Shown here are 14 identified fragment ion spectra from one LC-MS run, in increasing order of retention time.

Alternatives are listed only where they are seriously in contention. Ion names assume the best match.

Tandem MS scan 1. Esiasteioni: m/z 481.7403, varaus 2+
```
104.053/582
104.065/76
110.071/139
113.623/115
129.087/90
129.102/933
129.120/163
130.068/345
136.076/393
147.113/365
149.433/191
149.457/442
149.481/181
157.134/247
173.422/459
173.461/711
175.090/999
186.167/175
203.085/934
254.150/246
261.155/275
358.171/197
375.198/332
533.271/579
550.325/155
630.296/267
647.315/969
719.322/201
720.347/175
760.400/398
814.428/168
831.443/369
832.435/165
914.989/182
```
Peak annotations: 147.113 -> y1 +K, 261.155 -> y2 +N, 375.198 -> y3 +N, 533.271 -> y5 +SA, 647.315 -> y6 +N, 760.400 -> y7 +I, 831.443 -> y8 +A, 203.085 -> b2 +MA, 129.102 -> y1-H2O, 358.171 -> y3-NH3, 630.296 -> y6-NH3, 175.090 -> a2, 104.053 -> imm M
Hits:
#1 MAINSANNK, almost certain
Formula: C38H67N13O14S
Theoretical neutral mass: 961.4651 Da
Error: +1.0 ppm
Share of listed intensity explained: 59%
From protein: Uncharacterized protein (HMPREF0397_1798, D5RF13)
Residues: 42-50
Taxon: Fusobacterium nucleatum
Neutral mass: 961.466 Da

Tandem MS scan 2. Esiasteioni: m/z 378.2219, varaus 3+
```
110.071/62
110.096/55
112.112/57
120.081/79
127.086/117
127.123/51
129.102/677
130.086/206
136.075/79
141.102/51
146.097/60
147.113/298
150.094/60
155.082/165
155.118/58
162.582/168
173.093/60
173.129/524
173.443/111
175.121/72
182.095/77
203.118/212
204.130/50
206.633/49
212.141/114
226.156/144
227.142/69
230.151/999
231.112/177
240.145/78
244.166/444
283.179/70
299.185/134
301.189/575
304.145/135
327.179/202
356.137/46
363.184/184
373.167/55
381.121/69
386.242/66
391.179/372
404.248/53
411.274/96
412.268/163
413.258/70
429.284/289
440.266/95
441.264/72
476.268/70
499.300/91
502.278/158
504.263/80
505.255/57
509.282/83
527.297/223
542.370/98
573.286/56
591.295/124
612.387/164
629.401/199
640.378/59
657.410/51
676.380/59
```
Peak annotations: 147.113 -> y1 +K, 244.166 -> y2 +P, 301.189 -> y3 +G, 429.284 -> y4 +K, 542.370 -> y5 +I, 629.401 -> y6 +S, 304.145 -> b2 +RM(ox), 391.179 -> b3 +S, 504.263 -> b4 +L, 591.295 -> b5 +S, 129.102 -> y1-H2O, 130.086 -> y1-NH3, 226.156 -> y2-H2O, 227.142 -> y2-NH3, 283.179 -> y3-H2O, 411.274 -> y4-H2O, 206.633 -> y4-NH3 2+, 240.145 -> b2-CH4SO, 327.179 -> b3-CH4SO, 373.167 -> b3-H2O, 440.266 -> b4-CH4SO, 527.297 -> b5-CH4SO, 573.286 -> b5-H2O, 640.378 -> b6-CH4SO, 363.184 -> a3, 476.268 -> a4, 386.242 -> int(SIKG)
Hits:
#1 RM(ox)SLSIKGPK, almost certain
Formula: C48H89N15O14S
Theoretical neutral mass: 1131.6434 Da
Error: +0.4 ppm
Share of listed intensity explained: 51%
From protein: DNA-directed RNA polymerase subunit alpha (rpoA, Q8RE44)
Residues: 98-107
Taxon: Fusobacterium nucleatum
Neutral mass: 1131.644 Da

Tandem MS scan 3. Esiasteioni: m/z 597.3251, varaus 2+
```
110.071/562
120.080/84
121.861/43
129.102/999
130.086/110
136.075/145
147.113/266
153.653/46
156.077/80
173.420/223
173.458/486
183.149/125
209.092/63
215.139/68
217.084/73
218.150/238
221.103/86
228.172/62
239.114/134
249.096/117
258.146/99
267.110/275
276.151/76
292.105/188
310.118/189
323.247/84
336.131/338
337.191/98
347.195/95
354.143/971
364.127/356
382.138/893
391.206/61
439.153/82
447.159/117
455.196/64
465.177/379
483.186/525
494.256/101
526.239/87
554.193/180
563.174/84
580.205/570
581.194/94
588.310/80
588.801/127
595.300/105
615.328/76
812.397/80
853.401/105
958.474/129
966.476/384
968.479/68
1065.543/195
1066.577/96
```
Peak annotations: 147.113 -> y1 +K, 276.151 -> y2 +E, 347.195 -> y3 +A, 494.256 -> y4 +F, 595.300 -> y5 +T, 853.401 -> y7 +EE, 966.476 -> y8 +L, 1065.543 -> y9 +V, 228.172 -> b2 +KV, 129.102 -> y1-H2O, 130.086 -> y1-NH3, 258.146 -> y2-H2O, 323.247 -> b3-H2O, 588.310 -> parent-H2O 2+, 588.801 -> parent-NH3 2+, 120.080 -> imm F
Hits:
#1 KVLEETFAEK, almost certain
Formula: C54H88N12O18
Theoretical neutral mass: 1192.6340 Da
Error: +1.4 ppm
Share of listed intensity explained: 26%
From protein: Ribosomal protein L11 methyltransferase (prmA, Q8R6G7)
Residues: 79-88
Taxon: Fusobacterium nucleatum
Neutral mass: 1192.636 Da

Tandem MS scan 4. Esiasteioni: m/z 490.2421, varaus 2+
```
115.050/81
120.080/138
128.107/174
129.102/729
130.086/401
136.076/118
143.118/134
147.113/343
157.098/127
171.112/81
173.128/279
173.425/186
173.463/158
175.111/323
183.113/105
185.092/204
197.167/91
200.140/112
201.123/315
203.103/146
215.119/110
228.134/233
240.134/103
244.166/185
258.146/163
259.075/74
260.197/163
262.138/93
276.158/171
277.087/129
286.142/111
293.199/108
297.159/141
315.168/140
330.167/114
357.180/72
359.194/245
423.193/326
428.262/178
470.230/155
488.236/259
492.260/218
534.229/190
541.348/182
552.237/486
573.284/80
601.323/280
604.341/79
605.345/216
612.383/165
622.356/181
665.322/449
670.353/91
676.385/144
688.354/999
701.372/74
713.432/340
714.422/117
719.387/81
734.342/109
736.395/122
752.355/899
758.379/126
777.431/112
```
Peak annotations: 147.113 -> y1 +K, 276.158 -> y2 +E, 423.193 -> y3 +M(ox), 552.237 -> y4 +E, 665.322 -> y5 +L, 752.355 -> y6 +S, 115.050 -> b2 +GG, 228.134 -> b3 +L, 315.168 -> b4 +S, 129.102 -> y1-H2O, 130.086 -> y1-NH3, 258.146 -> y2-H2O, 359.194 -> y3-CH4SO, 488.236 -> y4-CH4SO, 534.229 -> y4-H2O, 601.323 -> y5-CH4SO, 688.354 -> y6-CH4SO, 734.342 -> y6-H2O, 297.159 -> b4-H2O, 200.140 -> a3, 330.167 -> int(SLE)
Hits:
#1 GGLSLEM(ox)EK, almost certain
Formula: C40H70N10O16S
Theoretical neutral mass: 978.4692 Da
Error: +0.5 ppm
Share of listed intensity explained: 52%
From protein: Chaperone protein HtpG (htpG, Q8RGH4)
Residues: 526-534
Taxon: Fusobacterium nucleatum
Neutral mass: 978.470 Da
Probable co-eluting peptide: TTTALGIM(ox)R/2 at m/z 490.27, with 203.103 -> b2, 492.260 -> y4, 605.345 -> y5, 676.385 -> y6, 777.431 -> y7

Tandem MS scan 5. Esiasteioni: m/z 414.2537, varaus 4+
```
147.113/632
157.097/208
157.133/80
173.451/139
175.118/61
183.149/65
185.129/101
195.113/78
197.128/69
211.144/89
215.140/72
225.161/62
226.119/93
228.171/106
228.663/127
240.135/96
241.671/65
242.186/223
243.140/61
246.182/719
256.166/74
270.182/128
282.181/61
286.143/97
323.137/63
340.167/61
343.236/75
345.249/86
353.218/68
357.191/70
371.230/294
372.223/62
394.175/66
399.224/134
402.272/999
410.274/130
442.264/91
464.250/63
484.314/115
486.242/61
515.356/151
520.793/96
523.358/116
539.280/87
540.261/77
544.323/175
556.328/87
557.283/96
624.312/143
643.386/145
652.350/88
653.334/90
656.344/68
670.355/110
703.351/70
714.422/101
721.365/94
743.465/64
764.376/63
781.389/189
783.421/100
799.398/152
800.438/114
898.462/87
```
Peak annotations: 147.113 -> y1 +K, 246.182 -> y2 +V, 345.249 -> y3 +V, 402.272 -> y4 +G, 515.356 -> y5 +L, 743.465 -> y7 +EV, 242.186 -> b2 +LK, 371.230 -> b3 +E, 484.314 -> b4 +I, 520.793 -> b9 2+, 228.171 -> y2-H2O, 225.161 -> b2-NH3, 353.218 -> b3-H2O, 343.236 -> a3, 157.097 -> int(GV), 157.133 -> int(IA-CO), 185.129 -> int(IA), 256.166 -> int(GVV), 270.182 -> int(VLG), 357.191 -> int(NNK), 399.224 -> int(EVLG), 442.264 -> int(KEIA)
Hits:
#1 LKEIANNKEVLGVVK, almost certain
Formula: C74H132N20O22
Theoretical neutral mass: 1652.9825 Da
Error: +1.9 ppm
Share of listed intensity explained: 54%
From protein: Alanine racemase (alr, D5RC99)
Residues: 19-33
Taxon: Fusobacterium nucleatum
Neutral mass: 1652.986 Da

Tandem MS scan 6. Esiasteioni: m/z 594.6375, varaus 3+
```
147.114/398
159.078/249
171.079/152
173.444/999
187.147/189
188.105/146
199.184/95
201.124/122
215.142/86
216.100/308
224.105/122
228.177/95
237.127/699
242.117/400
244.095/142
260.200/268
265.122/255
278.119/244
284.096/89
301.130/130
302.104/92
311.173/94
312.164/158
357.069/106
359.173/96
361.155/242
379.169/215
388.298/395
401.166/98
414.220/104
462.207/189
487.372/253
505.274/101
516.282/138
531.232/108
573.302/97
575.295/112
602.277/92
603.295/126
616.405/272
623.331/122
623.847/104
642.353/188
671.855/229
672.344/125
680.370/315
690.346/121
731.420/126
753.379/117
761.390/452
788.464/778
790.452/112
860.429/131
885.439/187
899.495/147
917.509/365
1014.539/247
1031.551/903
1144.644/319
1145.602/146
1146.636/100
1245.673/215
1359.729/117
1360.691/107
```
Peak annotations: 147.114 -> y1 +K, 260.200 -> y2 +I, 388.298 -> y3 +K, 487.372 -> y4 +V, 616.405 -> y5 +E, 788.464 -> y7 +GD, 917.509 -> y8 +E, 1031.551 -> y9 +N, 516.282 -> y9 2+, 1144.644 -> y10 +L, 1245.673 -> y11 +T, 623.331 -> y11 2+, 1359.729 -> y12 +N, 680.370 -> y12 2+, 159.078 -> b2 +AS, 899.495 -> y8-H2O, 1014.539 -> y9-NH3, 671.855 -> y12-NH3 2+, 753.379 -> y13-NH3 2+, 242.117 -> b3-H2O, 302.104 -> int(EGD), 361.155 -> int(TYN-H2O), 379.169 -> int(TYN)
Hits:
#1 ASTYNTLNEGDEVKIK, almost certain
Formula: C76H124N20O29
Theoretical neutral mass: 1780.8843 Da
Error: +3.6 ppm
Share of listed intensity explained: 48%
From protein: ABC transporter, ATP-binding protein (HMPREF0397_0119, D5RA84)
Residues: 322-337
Taxon: Fusobacterium nucleatum
Neutral mass: 1780.891 Da

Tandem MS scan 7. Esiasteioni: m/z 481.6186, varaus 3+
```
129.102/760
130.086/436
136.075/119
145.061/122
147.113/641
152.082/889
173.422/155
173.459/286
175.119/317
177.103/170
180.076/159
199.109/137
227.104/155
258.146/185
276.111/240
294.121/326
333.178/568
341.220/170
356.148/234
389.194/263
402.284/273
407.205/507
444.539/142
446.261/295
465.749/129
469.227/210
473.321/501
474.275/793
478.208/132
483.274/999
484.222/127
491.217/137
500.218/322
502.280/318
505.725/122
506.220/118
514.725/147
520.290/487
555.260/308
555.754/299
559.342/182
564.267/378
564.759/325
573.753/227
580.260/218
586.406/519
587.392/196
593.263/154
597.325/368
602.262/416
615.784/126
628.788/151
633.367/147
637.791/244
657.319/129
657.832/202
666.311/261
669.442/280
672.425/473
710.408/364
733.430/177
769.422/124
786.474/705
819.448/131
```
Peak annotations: 175.119 -> y1 +R, 402.284 -> y3 +VK, 473.321 -> y4 +A, 586.406 -> y5 +L, 733.430 -> y6 +M(ox), 597.325 -> b5, 710.408 -> b6 +L, 669.442 -> y6-CH4SO
Hits:
#1 KPEELLM(ox)LAVKR, highly likely
Formula: C64H115N17O18S
Theoretical neutral mass: 1441.8327 Da
Error: +0.9 ppm
Share of listed intensity explained: 15%
From protein: Large ribosomal subunit protein uL13 (rplM, D5R9X0)
Residues: 98-109
Taxon: Fusobacterium nucleatum
Neutral mass: 1441.834 Da

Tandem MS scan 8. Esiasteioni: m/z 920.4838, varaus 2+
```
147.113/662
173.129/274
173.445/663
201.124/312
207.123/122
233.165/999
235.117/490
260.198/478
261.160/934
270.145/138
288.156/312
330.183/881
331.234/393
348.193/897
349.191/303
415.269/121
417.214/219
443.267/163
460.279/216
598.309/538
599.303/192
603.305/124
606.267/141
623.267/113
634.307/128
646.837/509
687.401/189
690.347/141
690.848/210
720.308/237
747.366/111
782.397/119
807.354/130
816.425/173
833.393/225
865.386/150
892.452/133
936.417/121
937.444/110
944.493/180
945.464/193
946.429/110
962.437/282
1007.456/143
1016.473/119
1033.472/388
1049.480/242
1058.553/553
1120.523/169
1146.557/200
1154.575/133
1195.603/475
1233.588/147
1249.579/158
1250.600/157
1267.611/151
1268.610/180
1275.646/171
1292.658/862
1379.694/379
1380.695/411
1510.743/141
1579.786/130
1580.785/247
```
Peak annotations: 147.113 -> y1 +K, 260.198 -> y2 +I, 331.234 -> y3 +A, 460.279 -> y4 +E, 687.401 -> y6 +NL, 944.493 -> y8 +QE, 1058.553 -> y9 +N, 1195.603 -> y10 +H, 598.309 -> y10 2+, 1292.658 -> y11 +P, 646.837 -> y11 2+, 1379.694 -> y12 +S, 690.347 -> y12 2+, 1579.786 -> y14 +SI, 261.160 -> b2 +LF, 348.193 -> b3 +S, 1267.611 -> b11, 634.307 -> b11 2+, 1380.695 -> b12 +L, 690.848 -> b12 2+, 1580.785 -> b14 +EA, 1275.646 -> y11-NH3, 330.183 -> b3-H2O, 443.267 -> b4-H2O, 1249.579 -> b11-H2O, 1250.600 -> b11-NH3, 233.165 -> a2, 173.129 -> int(SI-CO), 201.124 -> int(SI), 270.145 -> int(SIS-H2O), 288.156 -> int(SIS), 606.267 -> int(PHNQE), 720.308 -> int(PHNQEN), 1268.610 -> b11 M+1
Hits:
#1 LFSISPHNQENLEAIK, almost certain
Formula: C82H130N22O26
Theoretical neutral mass: 1838.9527 Da
Error: +0.2 ppm
Share of listed intensity explained: 69%
From protein: N-acetylglucosamine-6-phosphate deacetylase (nagA, D5RCG4)
Residues: 171-186
Taxon: Fusobacterium nucleatum
Neutral mass: 1838.953 Da

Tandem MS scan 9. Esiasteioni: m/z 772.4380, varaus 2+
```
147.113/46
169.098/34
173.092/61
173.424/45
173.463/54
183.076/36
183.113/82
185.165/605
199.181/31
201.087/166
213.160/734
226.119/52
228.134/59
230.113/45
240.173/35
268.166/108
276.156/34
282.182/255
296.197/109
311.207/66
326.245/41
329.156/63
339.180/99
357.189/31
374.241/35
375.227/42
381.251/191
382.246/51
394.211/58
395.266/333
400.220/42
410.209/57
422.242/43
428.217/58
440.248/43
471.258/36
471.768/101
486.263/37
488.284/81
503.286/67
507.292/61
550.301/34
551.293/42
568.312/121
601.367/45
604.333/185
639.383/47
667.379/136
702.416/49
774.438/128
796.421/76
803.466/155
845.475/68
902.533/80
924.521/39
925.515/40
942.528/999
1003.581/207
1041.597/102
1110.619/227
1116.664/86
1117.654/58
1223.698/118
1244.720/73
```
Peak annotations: 147.113 -> y1 +K, 374.241 -> y3 +NI, 488.284 -> y4 +N, 601.367 -> y5 +L, 702.416 -> y6 +T, 803.466 -> y7 +T, 902.533 -> y8 +V, 1003.581 -> y9 +T, 1116.664 -> y10 +I, 1244.720 -> y12 +GA, 201.087 -> b2 +EA, 428.217 -> b5 +VGA, 471.258 -> y4-NH3, 183.076 -> b2-H2O, 410.209 -> b5-H2O, 173.092 -> a2, 400.220 -> a5
Hits:
#1 EAVGAITVTTLNNIK, almost certain
Formula: C67H118N18O23
Theoretical neutral mass: 1542.8617 Da
Error: -0.2 ppm
Share of listed intensity explained: 18%
From protein: 2-hydroxyacid dehydrogenase (FN0511, Q8RG11)
Residues: 305-319
Taxon: Fusobacterium nucleatum
Neutral mass: 1542.861 Da

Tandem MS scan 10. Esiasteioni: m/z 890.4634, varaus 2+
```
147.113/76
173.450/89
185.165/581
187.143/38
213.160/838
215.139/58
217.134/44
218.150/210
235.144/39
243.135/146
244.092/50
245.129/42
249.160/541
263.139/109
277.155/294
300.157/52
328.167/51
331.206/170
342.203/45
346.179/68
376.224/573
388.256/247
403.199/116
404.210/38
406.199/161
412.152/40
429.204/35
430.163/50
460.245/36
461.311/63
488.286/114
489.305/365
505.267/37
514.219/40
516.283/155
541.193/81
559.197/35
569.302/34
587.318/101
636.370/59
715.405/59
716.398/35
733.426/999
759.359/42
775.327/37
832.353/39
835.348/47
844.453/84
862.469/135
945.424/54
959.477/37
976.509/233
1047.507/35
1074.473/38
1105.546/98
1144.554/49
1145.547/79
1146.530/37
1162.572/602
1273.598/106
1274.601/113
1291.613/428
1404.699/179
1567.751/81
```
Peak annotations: 147.113 -> y1 +K, 218.150 -> y2 +A, 388.256 -> y4 +GI, 636.370 -> y6 +FT, 733.426 -> y7 +P, 862.469 -> y8 +E, 976.509 -> y9 +N, 1105.546 -> y10 +E, 1162.572 -> y11 +G, 1404.699 -> y13 +LE, 1567.751 -> y14 +Y, 213.160 -> b2 +LV, 376.224 -> b3 +Y, 489.305 -> b4 +L, 1047.507 -> b9, 1144.554 -> b10 +P, 1291.613 -> b11 +F, 715.405 -> y7-H2O, 716.398 -> y7-NH3, 844.453 -> y8-H2O, 959.477 -> y9-NH3, 1145.547 -> y11-NH3, 1273.598 -> b11-H2O, 1274.601 -> b11-NH3, 185.165 -> a2, 461.311 -> a4, 215.139 -> int(LE-CO), 217.134 -> int(PF-CO), 235.144 -> int(VY-CO), 243.135 -> int(LE), 244.092 -> int(EN), 245.129 -> int(PF), 249.160 -> int(YL-CO), 263.139 -> int(VY), 277.155 -> int(YL), 300.157 -> int(LEG), 328.167 -> int(PFT-H2O), 346.179 -> int(PFT), 403.199 -> int(PFTG), 406.199 -> int(YLE), 505.267 -> int(VYLE), 516.283 -> int(PFTGI), 587.318 -> int(PFTGIA)
Hits:
#1 LVYLEGENEPFTGIAK, almost certain
Formula: C82H126N18O26
Theoretical neutral mass: 1778.9091 Da
Error: +1.8 ppm
Share of listed intensity explained: 88%
From protein: MORN repeat protein (HMPREF0397_0588, D5RBK3)
Residues: 39-54
Taxon: Fusobacterium nucleatum
Neutral mass: 1778.912 Da

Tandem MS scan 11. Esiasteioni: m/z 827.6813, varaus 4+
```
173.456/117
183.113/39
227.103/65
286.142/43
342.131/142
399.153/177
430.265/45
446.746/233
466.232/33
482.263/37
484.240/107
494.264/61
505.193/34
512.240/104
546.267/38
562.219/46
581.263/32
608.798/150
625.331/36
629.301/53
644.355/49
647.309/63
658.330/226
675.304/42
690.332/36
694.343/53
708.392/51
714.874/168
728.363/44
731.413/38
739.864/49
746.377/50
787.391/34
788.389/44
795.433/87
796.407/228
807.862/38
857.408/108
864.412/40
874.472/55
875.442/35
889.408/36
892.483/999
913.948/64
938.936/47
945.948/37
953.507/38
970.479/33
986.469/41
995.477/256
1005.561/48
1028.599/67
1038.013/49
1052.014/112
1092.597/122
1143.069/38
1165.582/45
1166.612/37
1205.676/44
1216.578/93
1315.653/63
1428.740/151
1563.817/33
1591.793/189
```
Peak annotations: 494.264 -> y4, 708.392 -> y6 +TI, 795.433 -> y7 +S, 892.483 -> y8 +P, 446.746 -> y8 2+, 1005.561 -> y9 +I, 1092.597 -> y10 +S, 1205.676 -> y11 +I, 1216.578 -> b10, 608.798 -> b10 2+, 1315.653 -> b11 +V, 658.330 -> b11 2+, 1428.740 -> b12 +I, 714.874 -> b12 2+, 1591.793 -> b13 +Y, 796.407 -> b13 2+, 995.477 -> b17 2+, 1052.014 -> b18 2+ +I, 430.265 -> y4-CH4SO, 874.472 -> y8-H2O, 875.442 -> y8-NH3, 1028.599 -> y10-CH4SO, 787.391 -> b13-H2O 2+, 986.469 -> b17-H2O 2+, 1143.069 -> b20-H2O 2+, 227.103 -> int(PE), 286.142 -> int(DGI), 342.131 -> int(PED), 399.153 -> int(PEDG), 505.193 -> int(YPED), 512.240 -> int(PEDGI), 647.309 -> int(PSTIM(ox)T)
Hits:
#1 KREEENSTLEVIYPEDGIISIPSTIM(ox)TVK, highly likely
Formula: C144H239N35O51S
Theoretical neutral mass: 3306.6905 Da
Error: +1.7 ppm
Share of listed intensity explained: 73%
From protein: ABC transporter, solute-binding protein (HMPREF0397_0121, D5RA86)
Residues: 240-268
Taxon: Fusobacterium nucleatum
Neutral mass: 3306.696 Da

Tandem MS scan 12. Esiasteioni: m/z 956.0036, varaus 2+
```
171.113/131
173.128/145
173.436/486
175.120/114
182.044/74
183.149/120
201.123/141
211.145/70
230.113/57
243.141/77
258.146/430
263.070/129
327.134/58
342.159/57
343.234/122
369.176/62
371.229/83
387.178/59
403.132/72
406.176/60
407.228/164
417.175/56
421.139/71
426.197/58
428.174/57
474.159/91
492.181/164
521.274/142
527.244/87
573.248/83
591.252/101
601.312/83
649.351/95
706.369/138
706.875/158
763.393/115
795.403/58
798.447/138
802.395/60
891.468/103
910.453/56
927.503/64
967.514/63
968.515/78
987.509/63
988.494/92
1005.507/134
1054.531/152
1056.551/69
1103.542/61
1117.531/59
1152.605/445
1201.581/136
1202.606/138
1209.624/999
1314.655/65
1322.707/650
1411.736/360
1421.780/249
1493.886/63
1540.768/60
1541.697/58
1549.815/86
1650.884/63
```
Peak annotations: 407.228 -> y3 +PYK, 521.274 -> y4 +N, 967.514 -> y8, 1054.531 -> y9 +S, 1201.581 -> y10 +F, 601.312 -> y10 2+, 1411.736 -> y12 +PL, 706.369 -> y12 2+, 1540.768 -> y13 +E, 201.123 -> b2 +SL, 258.146 -> b3 +G, 371.229 -> b4 +L, 173.128 -> a2, 343.234 -> a4, 706.875 -> y12 2+ M+1
Hits:
#1 SLGLEPLFSGFNKNPYK, almost certain
Formula: C90H135N21O25
Theoretical neutral mass: 1909.9938 Da
Error: -0.6 ppm
Share of listed intensity explained: 27%
From protein: Ribonucleoside-diphosphate reductase subunit beta (nrdB, D5RET1)
Residues: 294-310
Taxon: Fusobacterium nucleatum
Neutral mass: 1909.993 Da
Probable co-eluting peptide: DM(ox)TGAVLGPQEAYYIIR/2 at m/z 956.98, with 175.120 -> y1, 263.070 -> b2, 421.139 -> b4, 798.447 -> y6, 1152.605 -> y9, 1209.624 -> y10, 1322.707 -> y11, 1421.780 -> y12, 1650.884 -> y15

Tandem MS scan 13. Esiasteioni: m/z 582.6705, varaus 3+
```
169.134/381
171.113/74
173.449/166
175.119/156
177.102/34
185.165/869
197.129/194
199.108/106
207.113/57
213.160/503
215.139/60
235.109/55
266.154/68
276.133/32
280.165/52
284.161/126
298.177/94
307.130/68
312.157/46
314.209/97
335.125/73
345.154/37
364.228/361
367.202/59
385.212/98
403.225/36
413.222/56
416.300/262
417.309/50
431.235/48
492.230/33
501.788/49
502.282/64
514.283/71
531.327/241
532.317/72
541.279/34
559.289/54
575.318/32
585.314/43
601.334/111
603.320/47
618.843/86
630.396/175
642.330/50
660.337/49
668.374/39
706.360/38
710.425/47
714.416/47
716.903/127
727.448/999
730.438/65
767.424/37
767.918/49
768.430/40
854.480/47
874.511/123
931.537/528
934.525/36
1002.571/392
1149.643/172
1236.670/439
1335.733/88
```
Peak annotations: 175.119 -> y1 +R, 416.300 -> y3 +LK, 531.327 -> y4 +D, 630.396 -> y5 +V, 727.448 -> y6 +P, 364.228 -> y6 2+, 874.511 -> y7 +F, 931.537 -> y8 +G, 1002.571 -> y9 +A, 501.788 -> y9 2+, 1149.643 -> y10 +F, 575.318 -> y10 2+, 1236.670 -> y11 +S, 618.843 -> y11 2+, 1335.733 -> y12 +V, 668.374 -> y12 2+, 716.903 -> y13 2+ +P, 767.424 -> y14 2+ +T, 213.160 -> b2 +VI, 314.209 -> b3 +T, 710.425 -> y6-NH3, 854.480 -> b9-H2O, 185.165 -> a2, 169.134 -> int(PV-CO), 171.113 -> int(TP-CO), 197.129 -> int(PV), 199.108 -> int(TP), 207.113 -> int(SF-CO), 215.139 -> int(IT), 235.109 -> int(SF), 276.133 -> int(FAG), 280.165 -> int(TPV-H2O), 284.161 -> int(PVS), 298.177 -> int(TPV), 312.157 -> int(PVD), 559.289 -> int(PVSFAG)
Hits:
#1 VITPVSFAGFPVDLKR, almost certain
Formula: C83H132N20O21
Theoretical neutral mass: 1744.9876 Da
Error: +1.2 ppm
Share of listed intensity explained: 81%
From protein: UDP-4-keto-6-deoxy-N-acetylglucosamine 4-aminotransferase (pseC, D5RFF7)
Residues: 123-138
Taxon: Fusobacterium nucleatum
Neutral mass: 1744.990 Da

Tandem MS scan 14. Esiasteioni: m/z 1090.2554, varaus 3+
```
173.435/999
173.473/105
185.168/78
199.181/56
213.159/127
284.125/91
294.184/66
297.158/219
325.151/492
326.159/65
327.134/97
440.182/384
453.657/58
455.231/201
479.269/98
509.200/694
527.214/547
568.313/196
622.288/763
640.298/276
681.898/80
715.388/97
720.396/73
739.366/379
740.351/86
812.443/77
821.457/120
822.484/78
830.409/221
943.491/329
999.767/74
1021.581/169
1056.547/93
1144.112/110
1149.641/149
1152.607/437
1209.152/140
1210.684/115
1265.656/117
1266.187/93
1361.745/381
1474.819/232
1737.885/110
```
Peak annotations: 294.184 -> y2 +FK, 479.269 -> y4 +NA, 720.396 -> y6 +LQ, 821.457 -> y7 +T, 1021.581 -> y9 +SI, 1149.641 -> y10 +K, 1361.745 -> y12 +PD, 1474.819 -> y13 +L, 1152.607 -> y20 2+, 1209.152 -> y21 2+ +I, 325.151 -> b3 +(pyro)-QNV, 440.182 -> b4 +D, 527.214 -> b5 +S, 640.298 -> b6 +L, 739.366 -> b7 +V, 1144.112 -> y20-NH3 2+, 509.200 -> b5-H2O, 622.288 -> b6-H2O, 1266.187 -> b23-H2O 2+, 297.158 -> a3, 213.159 -> int(LV), 327.134 -> int(PND), 568.313 -> int(PNDKL)
Hits:
#1 (pyro)-QNVDSLVIIPNDKLFDLPDKSITLQNAFK, almost certain
Formula: C149H238N36O46
Theoretical neutral mass: 3267.7391 Da
Error: +1.6 ppm
Share of listed intensity explained: 67%
From protein: Cell division protein FtsZ (ftsZ, D5RBA6)
Residues: 153-181
Taxon: Fusobacterium nucleatum
Neutral mass: 3267.744 Da

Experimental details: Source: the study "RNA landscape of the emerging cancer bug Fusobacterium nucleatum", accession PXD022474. Species: Fusobacterium nucleatum subsp. nucleatum ATCC 23726. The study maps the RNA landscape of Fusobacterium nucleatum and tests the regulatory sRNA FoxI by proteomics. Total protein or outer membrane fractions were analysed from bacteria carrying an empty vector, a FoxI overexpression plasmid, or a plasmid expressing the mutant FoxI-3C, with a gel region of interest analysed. The sample: strain: ATCC 23726. The proteins underwent trypsin digestion. Instrument: Orbitrap Fusion, HCD.